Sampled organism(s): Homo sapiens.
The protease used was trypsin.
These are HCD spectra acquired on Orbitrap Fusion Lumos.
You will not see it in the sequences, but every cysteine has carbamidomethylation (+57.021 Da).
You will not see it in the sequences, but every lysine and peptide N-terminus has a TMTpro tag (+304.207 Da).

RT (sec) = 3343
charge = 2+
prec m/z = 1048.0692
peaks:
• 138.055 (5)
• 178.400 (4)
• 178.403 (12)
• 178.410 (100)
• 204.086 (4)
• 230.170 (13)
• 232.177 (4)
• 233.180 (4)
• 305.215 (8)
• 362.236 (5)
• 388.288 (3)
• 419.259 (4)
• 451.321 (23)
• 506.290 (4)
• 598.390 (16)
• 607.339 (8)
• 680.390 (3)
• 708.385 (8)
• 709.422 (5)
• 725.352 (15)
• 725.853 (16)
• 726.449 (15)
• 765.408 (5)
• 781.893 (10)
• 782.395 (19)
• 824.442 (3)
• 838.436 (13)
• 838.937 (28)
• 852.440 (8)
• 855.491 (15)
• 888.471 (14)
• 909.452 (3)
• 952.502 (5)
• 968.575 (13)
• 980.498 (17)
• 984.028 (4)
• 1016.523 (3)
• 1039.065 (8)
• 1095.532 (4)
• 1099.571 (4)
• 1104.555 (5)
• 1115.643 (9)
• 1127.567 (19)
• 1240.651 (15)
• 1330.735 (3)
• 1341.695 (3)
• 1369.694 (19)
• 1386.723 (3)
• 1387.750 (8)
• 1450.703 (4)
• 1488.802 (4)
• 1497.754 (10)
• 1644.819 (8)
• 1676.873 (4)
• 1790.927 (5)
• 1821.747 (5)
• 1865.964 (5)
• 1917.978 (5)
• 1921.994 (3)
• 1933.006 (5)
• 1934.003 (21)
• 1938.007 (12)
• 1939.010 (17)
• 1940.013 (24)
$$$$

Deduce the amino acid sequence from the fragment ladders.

The 2+ precursor at m/z 1048.0692 corresponds to a neutral mass of 2094.124 Da.

The y ions, taken from the C-terminus, build up from water plus a proton (19.018):
y1 451.321: +432.303 = K(+304.21)
y2 598.390: +147.069 = F
y3 726.449: +128.059 = Q
y4 855.491: +129.042 = E
y5 968.575: +113.084 = L/I
y6 1115.643: +147.068 = F
y8 1330.735: +215.092 = possibly N + T, or Q + S
y9 1387.750: +57.015 = G
y10 1488.802: +101.052 = T
y12 1676.873: +188.071 = possibly G + M, or S + T
From the end of the y ladder to the whole peptide (MH+): 418.26 = a gap consistent with N, or G + G, after taking off the terminal +304.21

b ions: N-terminus first, starting mass one proton (1.007):
b1 362.236: +361.229 = G with the terminal +304.21
b2 419.259: +57.023 = G
b3 506.290: +87.031 = S
b4 607.339: +101.049 = T
b5 708.385: +101.046 = T
b6 765.408: +57.023 = G
b7 852.440: +87.032 = S
b8 980.498: +128.058 = Q
b9 1127.567: +147.069 = F
b10 1240.651: +113.084 = L/I
b11 1369.694: +129.043 = E
b12 1497.754: +128.060 = Q
b13 1644.819: +147.065 = F
From the last b ion up to MH+ less water: 432.30 = K(+304.21)

Spectrum assigned to GGSTTGSQFLEQFK (calc. 2094.124 Da). The steps do not tell L from I, so the letters chosen there are not shown by the ladders.

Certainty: 0.99
Assignments:
y1 +K: 451.321
y2 +F: 598.390
y3 +Q: 726.449
y4 +E: 855.491
y5 +L: 968.575
y6 +F: 1115.643
y8 +SQ: 1330.735
y9 +G: 1387.750
y10 +T: 1488.802
y12 +ST: 1676.873
b1 +G: 362.236
b2 +G: 419.259
b3 +S: 506.290
b4 +T: 607.339
b5 +T: 708.385
b6 +G: 765.408
b7 +S: 852.440
b8 +Q: 980.498
b9 +F: 1127.567
b10 +L: 1240.651
b11 +E: 1369.694
b12 +Q: 1497.754
b13 +F: 1644.819
y3-NH3: 709.422
a5: 680.390
a7: 824.442
a8: 952.502
a9: 1099.571
a11: 1341.695
parent-H2O++: 1039.065
cleaved tag: 305.215